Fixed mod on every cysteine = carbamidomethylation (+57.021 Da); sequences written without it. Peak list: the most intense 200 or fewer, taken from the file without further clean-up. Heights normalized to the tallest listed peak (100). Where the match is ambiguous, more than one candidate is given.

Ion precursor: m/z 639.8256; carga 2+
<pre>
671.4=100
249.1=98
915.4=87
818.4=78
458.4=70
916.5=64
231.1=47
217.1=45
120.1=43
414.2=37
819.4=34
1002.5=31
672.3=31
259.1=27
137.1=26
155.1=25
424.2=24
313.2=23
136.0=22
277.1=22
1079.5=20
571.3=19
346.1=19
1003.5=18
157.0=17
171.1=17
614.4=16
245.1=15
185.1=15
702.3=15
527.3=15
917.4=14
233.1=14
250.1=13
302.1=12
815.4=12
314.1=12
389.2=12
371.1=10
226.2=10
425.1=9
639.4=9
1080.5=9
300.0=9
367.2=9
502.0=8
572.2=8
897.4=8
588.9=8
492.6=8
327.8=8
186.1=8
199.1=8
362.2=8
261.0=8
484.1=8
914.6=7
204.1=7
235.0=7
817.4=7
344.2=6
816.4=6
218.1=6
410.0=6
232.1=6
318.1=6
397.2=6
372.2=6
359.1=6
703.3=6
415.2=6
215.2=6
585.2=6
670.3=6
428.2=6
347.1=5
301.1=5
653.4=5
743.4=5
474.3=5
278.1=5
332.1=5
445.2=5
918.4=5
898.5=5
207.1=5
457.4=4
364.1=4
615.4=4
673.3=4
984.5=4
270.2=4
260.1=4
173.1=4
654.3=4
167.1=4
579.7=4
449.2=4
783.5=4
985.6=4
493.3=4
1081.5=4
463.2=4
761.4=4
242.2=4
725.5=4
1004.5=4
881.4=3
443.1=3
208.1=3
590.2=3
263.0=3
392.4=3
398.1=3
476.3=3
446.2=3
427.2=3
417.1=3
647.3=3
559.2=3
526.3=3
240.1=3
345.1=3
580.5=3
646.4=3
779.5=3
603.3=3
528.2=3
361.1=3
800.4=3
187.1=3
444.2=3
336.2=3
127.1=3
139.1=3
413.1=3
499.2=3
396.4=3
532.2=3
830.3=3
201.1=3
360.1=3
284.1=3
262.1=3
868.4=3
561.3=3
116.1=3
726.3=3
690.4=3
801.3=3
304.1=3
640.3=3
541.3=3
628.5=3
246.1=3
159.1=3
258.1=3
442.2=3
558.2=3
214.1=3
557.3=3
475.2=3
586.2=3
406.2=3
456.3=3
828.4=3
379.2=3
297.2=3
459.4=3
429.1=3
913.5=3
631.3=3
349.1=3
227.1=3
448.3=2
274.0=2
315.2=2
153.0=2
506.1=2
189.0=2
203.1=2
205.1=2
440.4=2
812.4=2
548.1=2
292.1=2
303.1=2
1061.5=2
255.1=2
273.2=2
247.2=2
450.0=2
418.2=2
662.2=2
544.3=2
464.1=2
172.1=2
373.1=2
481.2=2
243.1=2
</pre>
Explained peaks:
y1 +K[+8.0142] 155.1
y2 +A 226.2
y3 +S 313.2
y4 +T 414.2
y5 +I 527.3
y6 +S 614.4
y7 +G 671.4
y8 +F 818.4
y9 +P 915.4
y9++ 458.4
y10 +S 1002.5
y10++ 502.0
b2 +EF 277.1
b3 +S 364.1
y1-H2O 137.1
y8-H2O 800.4
y9-H2O 897.4
y10-H2O 984.5
b2-H2O 259.1
b3-H2O 346.1
b6-H2O 647.3
a2 249.1
imm(F) 120.1
y4 isotope 415.2
y5 isotope 528.2
y6 isotope 615.4
y7 isotope 672.3
y8 isotope 819.4
y9 isotope 916.5
y10 isotope 1003.5
Best candidate: EFSPFGSITSAK[+8.0142] (99%)
Modifications: a heavy SILAC label on K12; Elemental formula: C52[13C]6H87N11[15N]2O19; Calculated monoisotopic mass: 1277.6383 Da; Matched intensity: 49%; Bonds covered: 10 of 11; Protein's organism: Homo sapiens

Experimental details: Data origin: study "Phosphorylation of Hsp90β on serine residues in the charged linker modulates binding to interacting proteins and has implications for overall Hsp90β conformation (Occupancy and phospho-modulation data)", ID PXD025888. The sample material stems from Homo sapiens. Mass spectrometer: Orbitrap Fusion. Fragments were measured at unit resolution, so match them within 0.5 m/z.